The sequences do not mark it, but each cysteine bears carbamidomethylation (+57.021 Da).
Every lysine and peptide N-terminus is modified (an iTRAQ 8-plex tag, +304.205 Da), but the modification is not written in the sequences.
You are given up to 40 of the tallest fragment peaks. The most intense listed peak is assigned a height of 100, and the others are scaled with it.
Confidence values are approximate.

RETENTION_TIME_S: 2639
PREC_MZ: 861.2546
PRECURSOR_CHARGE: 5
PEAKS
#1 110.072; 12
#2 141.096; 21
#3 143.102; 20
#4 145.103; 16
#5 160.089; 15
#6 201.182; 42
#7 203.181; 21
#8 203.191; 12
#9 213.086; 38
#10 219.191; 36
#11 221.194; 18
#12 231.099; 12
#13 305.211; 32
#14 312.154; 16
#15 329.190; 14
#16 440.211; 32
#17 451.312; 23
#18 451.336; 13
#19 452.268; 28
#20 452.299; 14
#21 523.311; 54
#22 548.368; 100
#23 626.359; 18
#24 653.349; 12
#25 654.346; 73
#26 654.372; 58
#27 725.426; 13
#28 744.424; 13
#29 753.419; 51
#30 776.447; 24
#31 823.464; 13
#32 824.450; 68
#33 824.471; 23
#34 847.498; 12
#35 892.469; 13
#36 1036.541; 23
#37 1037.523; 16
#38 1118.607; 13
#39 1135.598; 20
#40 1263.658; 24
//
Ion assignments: y1 +K = 451.312, y2 +P = 548.368, y4 +NN = 776.447, y5 +A = 847.498, b1 +F = 452.268, b2 +A = 523.311, b3 +M = 654.346, b4 +V = 753.419, b5 +A = 824.450, b7 +PD = 1036.541, b8 +V = 1135.598, b9 +Q = 1263.658, a3 = 626.359, a4 = 725.426, PD internal = 213.086, PDV internal = 312.154, PDVQ internal = 440.211, intact tag = 305.211
First choice: FAMVAPDVQIEDGKGTILISSEEGETEANNPK
Chance of being right: 90%
Alternatives: -
Modified residues: only the fixed ones; Theoretical neutral mass: 4301.2505 Da; Error: -3.2 ppm; Intensity explained: 60%; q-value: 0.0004; Protein: SUMO-activating enzyme subunit 2 (Uba2, Q9Z1F9); Position in protein: 471-502; Organism: Mus musculus; Measured neutral mass: 4301.237 Da

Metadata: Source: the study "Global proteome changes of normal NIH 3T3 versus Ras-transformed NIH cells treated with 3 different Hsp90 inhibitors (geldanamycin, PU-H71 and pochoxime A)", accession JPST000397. In terms of species, the sample is from Mus musculus. Enzymatic digestion was performed using trypsin. Mass spectrometer used: TripleTOF 5600.